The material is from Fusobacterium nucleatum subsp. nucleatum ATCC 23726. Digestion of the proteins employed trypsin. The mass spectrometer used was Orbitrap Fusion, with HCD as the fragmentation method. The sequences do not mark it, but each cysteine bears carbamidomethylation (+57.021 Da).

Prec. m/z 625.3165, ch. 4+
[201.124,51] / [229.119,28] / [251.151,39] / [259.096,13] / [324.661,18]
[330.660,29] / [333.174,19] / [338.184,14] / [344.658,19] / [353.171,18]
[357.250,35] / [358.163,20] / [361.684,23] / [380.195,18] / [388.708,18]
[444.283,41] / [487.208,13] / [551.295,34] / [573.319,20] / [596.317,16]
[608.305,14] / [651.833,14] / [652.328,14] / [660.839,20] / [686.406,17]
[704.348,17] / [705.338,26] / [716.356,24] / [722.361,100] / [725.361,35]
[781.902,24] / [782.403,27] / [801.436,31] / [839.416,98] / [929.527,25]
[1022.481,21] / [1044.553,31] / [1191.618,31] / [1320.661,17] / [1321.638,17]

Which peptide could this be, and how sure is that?
LHSVNNGVDLEEFDKDIESPIK (confidence 99%)

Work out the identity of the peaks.
201.12: int. DL-CO
229.12: int. DL
251.15: b2
324.66: b6-NH3^2
333.17: b6^2
338.18: b3
353.17: b7-NH3^2
357.25: y3
358.16: int. DLE
361.68: b7^2
444.28: y4
551.30: b5
573.32: y5
596.32: y10^2
651.83: y11-H2O^2
652.33: y11-NH3^2
660.84: y11^2
686.41: y6
704.35: b7-H2O
705.34: b7-NH3
716.36: y12-H2O^2
722.36: b7
725.36: y12^2
781.90: y13^2
782.40: y13^2 isotope
801.44: y7
839.42: y14^2
929.53: y8
1044.55: y9
1191.62: y10
1320.66: y11

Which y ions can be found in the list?
y3, y4, y5, y6, y7, y8, y9, y10, y11, y12, y13 and y14.